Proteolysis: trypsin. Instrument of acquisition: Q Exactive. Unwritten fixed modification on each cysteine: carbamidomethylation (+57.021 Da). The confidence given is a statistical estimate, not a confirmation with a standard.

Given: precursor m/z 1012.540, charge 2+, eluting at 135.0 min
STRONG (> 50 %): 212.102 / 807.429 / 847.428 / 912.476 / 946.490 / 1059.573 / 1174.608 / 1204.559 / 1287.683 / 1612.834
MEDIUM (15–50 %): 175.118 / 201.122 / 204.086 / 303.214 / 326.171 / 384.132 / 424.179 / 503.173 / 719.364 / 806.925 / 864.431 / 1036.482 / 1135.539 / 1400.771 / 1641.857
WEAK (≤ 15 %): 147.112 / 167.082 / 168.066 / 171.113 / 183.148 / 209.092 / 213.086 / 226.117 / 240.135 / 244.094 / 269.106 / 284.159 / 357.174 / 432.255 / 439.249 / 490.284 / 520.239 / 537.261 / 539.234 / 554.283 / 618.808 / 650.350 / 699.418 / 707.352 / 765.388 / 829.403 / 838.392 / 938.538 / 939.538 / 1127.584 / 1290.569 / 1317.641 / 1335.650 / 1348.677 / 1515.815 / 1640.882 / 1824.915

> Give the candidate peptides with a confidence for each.
VTPNPDLLDLVQTADEKR 99%

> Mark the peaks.
y(1) 175.118
b(2) 201.122
PN internal 212.102
PD internal 213.086
y(2) 303.214
PDL internal 326.171
PNPD internal 424.179
y(3) 432.255
PNPDL internal 537.261
PDLLD internal 554.283
PNPDLL internal 650.350
y(6) 719.364
y(14)++ 806.925
y(14)++ iso1 807.429
y(7)-H2O 829.403
y(7) 847.428
y(16)++ 912.476
y(8) 946.490
y(9) 1059.573
y(10) 1174.608
y(11) 1287.683
y(12) 1400.771
y(14) 1612.834

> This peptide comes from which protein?
Synaptopodin (Synpo, Q9Z327, Rattus norvegicus), residues 622 to 639; number of other genes with the same peptide: 3.

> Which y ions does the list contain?
y1, y2, y3, y6, y7, y8, y9, y10, y11, y12, y14 and y16.

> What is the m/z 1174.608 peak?
That's y(10) at m/z 1174.608, in other words the last 10 residues (DLVQTADEKR), charge 1+.

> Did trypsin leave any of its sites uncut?
Yes, 1: after K17.